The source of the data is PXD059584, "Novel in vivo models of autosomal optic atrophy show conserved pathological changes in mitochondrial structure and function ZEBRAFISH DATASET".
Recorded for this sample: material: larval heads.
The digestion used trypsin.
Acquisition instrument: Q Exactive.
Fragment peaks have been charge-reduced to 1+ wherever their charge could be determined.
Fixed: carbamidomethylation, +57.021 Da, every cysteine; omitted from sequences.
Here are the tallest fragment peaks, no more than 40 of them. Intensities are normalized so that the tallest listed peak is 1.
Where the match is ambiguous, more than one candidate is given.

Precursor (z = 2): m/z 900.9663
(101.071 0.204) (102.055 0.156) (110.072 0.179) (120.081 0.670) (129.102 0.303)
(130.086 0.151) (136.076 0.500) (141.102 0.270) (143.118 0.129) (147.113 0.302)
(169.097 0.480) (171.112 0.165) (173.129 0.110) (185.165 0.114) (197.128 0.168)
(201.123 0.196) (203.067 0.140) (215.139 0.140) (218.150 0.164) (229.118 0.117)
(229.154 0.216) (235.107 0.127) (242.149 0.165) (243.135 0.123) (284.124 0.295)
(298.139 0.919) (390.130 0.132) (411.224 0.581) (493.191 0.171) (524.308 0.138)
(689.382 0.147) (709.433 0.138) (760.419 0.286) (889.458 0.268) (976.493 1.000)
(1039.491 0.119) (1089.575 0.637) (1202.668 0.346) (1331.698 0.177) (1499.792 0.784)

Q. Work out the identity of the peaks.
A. Q immonium 101.07, E immonium 102.06, y1-H2O 129.10, y1-NH3 130.09, internal-PA-CO 141.10, y1 147.11, internal-PA 169.10, internal-VP 197.13, y2-NH3 201.12, b2 203.07, internal-EL-CO 215.14, y2 218.15, internal-EL 243.14, b3-H2O 284.12, internal-PAE 298.14, internal-PAEL 411.22, internal-PAELL 524.31, y6 689.38, y7 760.42, y8 889.46, y9 976.49, y10 1089.58, y11 1202.67, y12 1331.70, y14 1499.79

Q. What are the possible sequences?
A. DSVPAELLSEATQELAK (confidence 0.99)

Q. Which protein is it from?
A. Macrophage migration inhibitory factor (mif, Q0ZBR7), residues 13 to 29.

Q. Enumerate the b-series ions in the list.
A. b2.

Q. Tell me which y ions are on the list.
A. y1, y2, y6, y7, y8, y9, y10, y11, y12 and y14.

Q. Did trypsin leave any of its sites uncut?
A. None were missed.